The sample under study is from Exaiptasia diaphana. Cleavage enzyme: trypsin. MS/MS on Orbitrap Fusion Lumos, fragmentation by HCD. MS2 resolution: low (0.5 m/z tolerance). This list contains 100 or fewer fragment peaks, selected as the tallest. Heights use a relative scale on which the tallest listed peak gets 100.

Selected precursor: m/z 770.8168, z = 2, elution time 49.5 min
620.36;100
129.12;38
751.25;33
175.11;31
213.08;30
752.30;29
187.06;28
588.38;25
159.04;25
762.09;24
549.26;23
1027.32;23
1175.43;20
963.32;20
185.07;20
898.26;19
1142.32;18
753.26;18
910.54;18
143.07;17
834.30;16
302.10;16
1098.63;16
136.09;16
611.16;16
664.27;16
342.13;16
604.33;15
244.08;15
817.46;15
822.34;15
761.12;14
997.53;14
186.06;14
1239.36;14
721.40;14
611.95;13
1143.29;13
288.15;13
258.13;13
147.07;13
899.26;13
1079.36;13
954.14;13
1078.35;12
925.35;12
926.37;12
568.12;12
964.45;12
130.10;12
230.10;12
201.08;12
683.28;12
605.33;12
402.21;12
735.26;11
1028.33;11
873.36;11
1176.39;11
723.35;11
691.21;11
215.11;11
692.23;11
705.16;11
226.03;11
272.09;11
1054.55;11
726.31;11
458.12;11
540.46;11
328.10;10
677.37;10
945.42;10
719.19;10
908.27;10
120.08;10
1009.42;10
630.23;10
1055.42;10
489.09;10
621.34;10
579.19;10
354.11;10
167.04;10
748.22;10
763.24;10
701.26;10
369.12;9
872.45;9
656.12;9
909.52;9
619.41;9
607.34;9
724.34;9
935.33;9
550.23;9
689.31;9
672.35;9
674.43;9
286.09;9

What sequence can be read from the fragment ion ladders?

In neutral form, the 2+ precursor at m/z 770.8168 has a mass of 1539.619 Da.

The y-ion series, read from the C-terminus, with a start of 19.018 (water plus a proton):
y1 175.11: +156.09 = R
y2 288.15: +113.04 = L/I
y3 402.21: +114.06 = N
y4 549.26: +147.05 = F
y5 664.27: +115.01 = D
y6 751.25: +86.98 = S
y7 898.26: +147.01 = maybe F, or M(+15.99)
y8 1027.32: +129.06 = E
y9 1142.32: +115.00 = D
y10 1239.36: +97.04 = P
What is left from the last y ion to MH+: 301.27 = a gap that may be D + W (this step gives no order)

Starting from a proton (1.007), the b series reads from the N-terminus:
b 187.06: +186.05 = a gap that may be W, or A + D, or E + G, or S + V (this step gives no order)
b 302.10: +115.04 = D

So far the sequence reads [186.05 Da]DPDE[147.01 Da]SDFNLR, with masses in place of the unread parts. L = Leu or Ile.

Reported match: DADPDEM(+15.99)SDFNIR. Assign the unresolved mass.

- DA: calculated 186.064, observed 186.05
- M(+15.99): calculated 147.035, observed 147.01
Whole peptide: calculated 1539.615 Da, measured 1539.619.

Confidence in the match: firm
Assignments: immonium F = 120.08; a2+ = 159.04; y1+ = 175.11; b2+ = 187.06; y2+ = 288.15; b3+ = 302.10; y3+ = 402.21; y4+ = 549.26; y4+ isotope = 550.23; y10++ = 620.36; y5+ = 664.27; y6+ = 751.25; y7+ = 898.26; y7+ isotope = 899.26; y8+ = 1027.32; y8+ isotope = 1028.33; y9+ = 1142.32; y9+ isotope = 1143.29; y10+ = 1239.36